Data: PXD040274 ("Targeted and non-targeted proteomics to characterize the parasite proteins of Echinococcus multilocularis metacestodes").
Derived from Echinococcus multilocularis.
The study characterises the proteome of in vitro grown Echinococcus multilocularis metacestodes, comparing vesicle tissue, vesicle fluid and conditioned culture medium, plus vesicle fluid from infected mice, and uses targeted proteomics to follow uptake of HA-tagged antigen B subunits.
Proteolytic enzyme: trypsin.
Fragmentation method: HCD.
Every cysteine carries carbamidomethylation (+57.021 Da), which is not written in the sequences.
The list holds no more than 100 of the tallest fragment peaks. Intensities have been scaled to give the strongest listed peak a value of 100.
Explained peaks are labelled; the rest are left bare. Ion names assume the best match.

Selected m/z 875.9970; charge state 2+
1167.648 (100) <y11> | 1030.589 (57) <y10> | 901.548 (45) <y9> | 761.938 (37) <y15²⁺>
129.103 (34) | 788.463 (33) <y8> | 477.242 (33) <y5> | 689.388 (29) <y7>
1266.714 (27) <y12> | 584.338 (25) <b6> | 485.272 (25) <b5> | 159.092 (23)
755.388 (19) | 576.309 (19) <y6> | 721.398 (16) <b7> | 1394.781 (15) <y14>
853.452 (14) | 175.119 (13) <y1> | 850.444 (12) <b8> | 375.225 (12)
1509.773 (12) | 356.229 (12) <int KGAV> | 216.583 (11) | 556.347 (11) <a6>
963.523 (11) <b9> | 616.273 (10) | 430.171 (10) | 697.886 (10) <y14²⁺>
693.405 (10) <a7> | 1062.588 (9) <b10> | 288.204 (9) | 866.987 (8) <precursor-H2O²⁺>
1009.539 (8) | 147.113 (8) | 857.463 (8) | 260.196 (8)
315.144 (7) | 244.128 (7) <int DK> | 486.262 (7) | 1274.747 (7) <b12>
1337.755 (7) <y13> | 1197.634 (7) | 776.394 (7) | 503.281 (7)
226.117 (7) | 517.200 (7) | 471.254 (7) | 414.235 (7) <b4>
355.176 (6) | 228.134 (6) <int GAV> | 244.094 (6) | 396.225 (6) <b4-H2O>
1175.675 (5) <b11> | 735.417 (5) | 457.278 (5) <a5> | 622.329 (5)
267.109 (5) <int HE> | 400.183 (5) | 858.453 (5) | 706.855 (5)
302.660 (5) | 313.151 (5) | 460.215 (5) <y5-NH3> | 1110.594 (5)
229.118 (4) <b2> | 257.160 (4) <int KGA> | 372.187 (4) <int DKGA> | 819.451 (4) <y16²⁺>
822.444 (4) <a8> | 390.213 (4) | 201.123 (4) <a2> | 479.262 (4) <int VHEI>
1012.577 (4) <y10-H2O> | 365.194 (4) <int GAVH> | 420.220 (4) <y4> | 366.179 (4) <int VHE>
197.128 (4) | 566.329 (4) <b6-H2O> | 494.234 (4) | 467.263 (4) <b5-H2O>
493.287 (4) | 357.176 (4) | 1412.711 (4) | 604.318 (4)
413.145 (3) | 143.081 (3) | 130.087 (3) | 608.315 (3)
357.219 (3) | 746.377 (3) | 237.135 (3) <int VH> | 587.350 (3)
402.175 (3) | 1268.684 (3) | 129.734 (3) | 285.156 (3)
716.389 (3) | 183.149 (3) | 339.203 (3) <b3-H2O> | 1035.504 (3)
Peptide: LDKGAVHEIVLVGGSTR
Confidence: almost certain, 99%
Modifications: none | Chemical formula: C76H131N23O24 | Precursor error: +3.3 ppm | Protein: Heat shock 70 kDa protein 4 (EmuJ_001085100, A0A068YLP5) | Protein's organism: Echinococcus multilocularis | Precursor neutral mass: 1749.979 Da | Order not shown by the fragments: G14-T16